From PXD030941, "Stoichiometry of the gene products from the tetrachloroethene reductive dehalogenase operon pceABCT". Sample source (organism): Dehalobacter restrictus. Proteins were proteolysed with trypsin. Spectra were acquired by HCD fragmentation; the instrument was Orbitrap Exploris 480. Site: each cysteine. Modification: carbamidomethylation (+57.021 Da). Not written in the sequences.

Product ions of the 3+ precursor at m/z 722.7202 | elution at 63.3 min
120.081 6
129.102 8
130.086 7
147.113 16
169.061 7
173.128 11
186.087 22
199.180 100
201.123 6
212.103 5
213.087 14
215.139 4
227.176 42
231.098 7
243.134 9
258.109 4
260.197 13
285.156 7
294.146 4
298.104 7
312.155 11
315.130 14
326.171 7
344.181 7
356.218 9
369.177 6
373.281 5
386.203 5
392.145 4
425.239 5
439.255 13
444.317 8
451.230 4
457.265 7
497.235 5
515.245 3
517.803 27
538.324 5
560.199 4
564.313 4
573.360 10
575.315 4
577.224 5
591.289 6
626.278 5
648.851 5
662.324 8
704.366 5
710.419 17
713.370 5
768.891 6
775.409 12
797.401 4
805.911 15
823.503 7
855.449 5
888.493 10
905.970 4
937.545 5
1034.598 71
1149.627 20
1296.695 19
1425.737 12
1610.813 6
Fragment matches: 147.11 y(1), 260.20 y(2), 373.28 y(3), 444.32 y(4), 573.36 y(5), 710.42 y(6), 823.50 y(7), 937.55 y(8), 1034.60 y(9), 517.80 y(9)^2+, 1149.63 y(10), 575.32 y(10)^2+, 1296.70 y(11), 648.85 y(11)^2+, 1425.74 y(12), 713.37 y(12)^2+, 1610.81 y(14), 805.91 y(14)^2+, 855.45 y(15)^2+, 905.97 y(16)^2+, 227.18 b(2), 356.22 b(3), 457.27 b(4), 797.40 b(14)^2+, 129.10 y(1)-H2O, 130.09 y(1)-NH3, 704.37 y(12)-H2O^2+, 768.89 y(13)-NH3^2+, 439.26 b(4)-H2O, 538.32 b(5)-H2O, 199.18 a(2), 173.13 int TV-CO, 186.09 int GQ, 201.12 int TV, 212.10 int PN, 213.09 int DP, 215.14 int IE-CO, 231.10 int ET, 243.13 int IE, 258.11 int QE, 285.16 int VGQ, 315.13 int GQE, 326.17 int IET-H2O, 344.18 int IET, 386.20 int TVGQ, 392.15 int EFD, 451.23 int LHEA, 591.29 int PNLHE, 662.32 int PNLHEA, 120.08 imm(F)
Possible sequences:
  IIETVGQEFDPNLHEALLK (0.99)
PTMs: none
Theoretical neutral mass: 2165.1368 Da
Intensity explained: 88%
Bond coverage: 16 of 18
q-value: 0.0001
Protein's organism: Dehalobacter restrictus
Neutral mass: 2165.139 Da